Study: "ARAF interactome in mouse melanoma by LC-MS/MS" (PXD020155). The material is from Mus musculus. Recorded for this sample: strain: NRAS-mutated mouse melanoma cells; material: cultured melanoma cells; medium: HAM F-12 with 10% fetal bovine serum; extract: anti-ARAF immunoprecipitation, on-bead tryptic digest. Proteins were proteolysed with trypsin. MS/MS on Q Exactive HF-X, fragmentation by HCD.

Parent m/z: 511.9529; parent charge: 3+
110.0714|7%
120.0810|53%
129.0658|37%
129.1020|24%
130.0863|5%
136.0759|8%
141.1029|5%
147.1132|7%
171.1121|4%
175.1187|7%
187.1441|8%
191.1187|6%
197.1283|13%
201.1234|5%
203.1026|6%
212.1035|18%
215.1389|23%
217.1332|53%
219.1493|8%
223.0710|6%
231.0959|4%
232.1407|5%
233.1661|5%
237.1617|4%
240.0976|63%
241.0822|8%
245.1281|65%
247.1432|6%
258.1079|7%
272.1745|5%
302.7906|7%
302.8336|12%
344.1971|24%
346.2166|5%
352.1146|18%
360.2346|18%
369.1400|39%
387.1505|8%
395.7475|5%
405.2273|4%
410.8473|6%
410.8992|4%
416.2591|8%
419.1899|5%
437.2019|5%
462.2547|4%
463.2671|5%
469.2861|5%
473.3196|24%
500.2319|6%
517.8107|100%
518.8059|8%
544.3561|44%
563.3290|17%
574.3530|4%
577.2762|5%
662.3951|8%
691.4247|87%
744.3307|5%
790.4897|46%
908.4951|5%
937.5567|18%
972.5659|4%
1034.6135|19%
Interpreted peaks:
  147.1132 y1 +K
  360.2346 y3 +GR
  473.3196 y4 +L
  237.1617 y4(2+)
  544.3561 y5 +A
  691.4247 y6 +F
  346.2166 y6(2+)
  790.4897 y7 +V
  395.7475 y7(2+)
  937.5567 y8 +F
  469.2861 y8(2+)
  1034.6135 y9 +P
  517.8107 y9(2+)
  574.3530 y10(2+) +I
  258.1079 b2 +EQ
  387.1505 b3 +E
  500.2319 b4 +I
  129.1020 y1-18
  130.0863 y1-17
  240.0976 b2-18
  241.0822 b2-17
  369.1400 b3-18
  171.1121 internal LG
  217.1332 internal PF-28
  219.1493 internal FV-28
  245.1281 internal PF
  247.1432 internal FV
  344.1971 internal PFV
  120.0810 imm F
Best match: EQEIPFVFALGRK, confident
PTMs: none | Theoretical neutral mass: 1532.8351 Da | Error: +1.1 ppm | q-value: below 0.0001 | Protein match: Selenocysteine insertion sequence-binding protein 2-like (Secisbp2l, Q6A098) | Organism: Mus musculus | Residues the ladder does not order: E1-Q2, G11-R12